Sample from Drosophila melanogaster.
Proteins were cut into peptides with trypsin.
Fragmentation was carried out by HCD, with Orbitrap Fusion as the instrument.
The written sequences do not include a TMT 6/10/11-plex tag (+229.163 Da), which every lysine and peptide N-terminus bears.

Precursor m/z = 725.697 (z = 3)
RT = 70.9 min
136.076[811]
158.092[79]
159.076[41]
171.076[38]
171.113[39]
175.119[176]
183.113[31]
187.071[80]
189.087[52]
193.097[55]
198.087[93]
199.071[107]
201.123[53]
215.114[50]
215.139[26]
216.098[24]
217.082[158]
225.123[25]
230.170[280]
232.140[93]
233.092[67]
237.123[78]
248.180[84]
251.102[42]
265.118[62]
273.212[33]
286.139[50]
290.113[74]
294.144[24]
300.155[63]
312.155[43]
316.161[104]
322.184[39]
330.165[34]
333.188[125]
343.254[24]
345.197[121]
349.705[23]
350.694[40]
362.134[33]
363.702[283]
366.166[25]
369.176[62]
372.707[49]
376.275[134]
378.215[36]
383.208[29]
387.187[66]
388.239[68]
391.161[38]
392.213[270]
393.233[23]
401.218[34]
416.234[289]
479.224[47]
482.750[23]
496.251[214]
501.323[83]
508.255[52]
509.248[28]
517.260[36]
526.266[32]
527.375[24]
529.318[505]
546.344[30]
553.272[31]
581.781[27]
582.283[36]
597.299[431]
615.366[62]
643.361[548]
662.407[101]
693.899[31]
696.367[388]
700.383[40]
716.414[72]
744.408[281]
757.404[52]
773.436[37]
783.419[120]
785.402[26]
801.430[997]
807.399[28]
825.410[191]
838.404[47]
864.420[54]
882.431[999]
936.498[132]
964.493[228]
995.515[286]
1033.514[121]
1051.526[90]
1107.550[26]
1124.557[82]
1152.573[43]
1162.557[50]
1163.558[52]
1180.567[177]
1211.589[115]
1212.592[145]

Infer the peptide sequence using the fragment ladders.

In neutral form, the 3+ precursor at m/z 725.697 has a mass of 2174.069 Da.

The y series goes from the C-terminus, and its starting value is water plus a proton (19.018):
y1 175.119: +156.101 = R
y2 232.140: +57.021 = G
y3 333.188: +101.048 = T
y4 496.251: +163.063 = Y
y5 597.299: +101.048 = T
y6 696.367: +99.068 = V
y7 825.410: +129.043 = E
y8 882.431: +57.021 = G
y9 995.515: +113.084 = L/I
y10 1124.557: +129.042 = E
y11 1211.589: +87.032 = S
The last y ion falls 963.49 short of MH+, which corresponds to an unread stretch

The b ions, taken from the N-terminus, build up from a proton (1.007):
b1 345.197: +344.190 = D with the terminal +229.16
b2 416.234: +71.037 = A
b3 529.318: +113.084 = L/I
b4 643.361: +114.043 = N
b5 744.408: +101.047 = T
b6 801.430: +57.022 = G
b7 964.493: +163.063 = Y
b8 1051.526: +87.033 = S
b9 1180.567: +129.041 = E

We match the spectrum to DALNTGYSELGEVTYTGR, calculated mass 2174.069 Da. Caveat: nothing in these steps tells L from I.

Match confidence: 99%
Explained peaks:
  882.431 y8
  801.430 b6
  136.076 imm Y
  643.361 b4
  529.318 b3
  597.299 y5
  696.367 y6
  416.234 b2
  995.515 y9
  744.408 b5
  230.170 intact tag
  964.493 b7
  496.251 y4
  825.410 y7
  1180.567 b9
  175.119 y1
  217.082 SE internal
  1212.592 y11 isotope
  936.498 a7
  333.188 y3
  345.197 b1
  1033.514 b8-H2O
  783.419 b6-H2O
  1211.589 y11
  199.071 SE-H2O internal
  316.161 y3-NH3
  232.140 y2
  198.087 NT-H2O internal
  1051.526 b8
  501.323 a3
  1124.557 y10
  187.071 GE internal
  158.092 y1-NH3
  237.123 TY-CO internal
  716.414 a5
  388.239 a2
  233.092 YS-H2O internal
  387.187 SELG internal
  300.155 ELG internal
  615.366 a4
  265.118 TY internal
  864.420 y8-H2O
  201.123 VT internal
  189.087 SE-CO internal
  1163.558 b9-H2O isotope
  286.139 GEV internal
  215.114 y2-NH3
  1162.557 b9-H2O
  479.224 y4-NH3
  1152.573 a9
  312.155 SEL-H2O internal
  251.102 YS internal
  159.076 TG internal
  171.113 LG internal
  773.436 a6
  330.165 SEL internal
  183.113 VT-H2O internal
  807.399 y7-H2O
  366.166 TYT internal
  216.098 NT internal